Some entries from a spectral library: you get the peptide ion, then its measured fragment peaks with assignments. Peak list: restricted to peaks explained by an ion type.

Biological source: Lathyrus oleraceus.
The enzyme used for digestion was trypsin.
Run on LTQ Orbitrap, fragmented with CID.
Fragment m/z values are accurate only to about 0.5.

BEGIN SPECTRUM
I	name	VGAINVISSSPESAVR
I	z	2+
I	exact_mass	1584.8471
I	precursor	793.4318
# m/z  INTENSITY  assignment
432.30  0.068  y4
438.14  0.089  b5-NH3
455.20  0.054  b5
537.19  0.275  b6-NH3
538.34  0.060  b6-NH3 iso1
554.26  0.233  b6
555.35  0.052  b6 iso1
623.33  0.119  y12 2+
639.40  0.035  a7
650.25  0.206  b7-NH3
651.42  0.054  b7-NH3 iso1
658.39  0.632  y6
659.36  0.167  y6 iso1
667.37  0.237  b7
668.41  0.080  b7 iso1
736.35  0.111  b8-H2O
745.35  0.590  y7
746.44  0.203  y7 iso1
754.48  0.067  b8
784.59  0.041  precursor-H2O 2+
823.37  0.067  b9-H2O
832.41  0.427  y8
833.39  0.150  y8 iso1
841.36  0.073  b9
842.38  0.036  b9 iso1
901.46  0.047  y9-H2O
910.41  0.089  b10-H2O
919.41  0.991  y9
920.44  0.372  y9 iso1
928.42  0.105  b10
929.49  0.047  b10 iso1
1032.51  1.000  y10
1033.48  0.409  y10 iso1
1131.53  0.116  y11
1132.54  0.066  y11 iso1
1245.56  0.221  y12
1246.64  0.114  y12 iso1
1411.58  0.088  b15
END SPECTRUM
Reliability: 99%

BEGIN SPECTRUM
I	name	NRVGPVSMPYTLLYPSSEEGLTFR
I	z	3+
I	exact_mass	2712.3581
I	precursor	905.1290
# m/z  INTENSITY  assignment
561.89  0.160  y10 2+
643.37  0.119  y11 2+
706.09  0.156  b13-H2O 2+
714.95  0.189  b13 2+
787.60  0.406  b14-H2O 2+
796.54  0.573  b14 2+
841.55  0.096  b8
842.67  0.050  b8 iso1
996.59  0.079  b18 2+
1025.49  0.073  y9
1089.56  0.065  b20 2+
1104.47  0.063  y10-H2O
1122.45  1.000  y10
1123.51  0.289  y10 iso1
1146.29  0.207  b21 2+
1196.53  0.075  b22 2+
1285.50  0.286  y11
1286.54  0.079  y11 iso1
1428.73  0.065  b13
1591.74  0.074  b14
END SPECTRUM
Reliability: 99%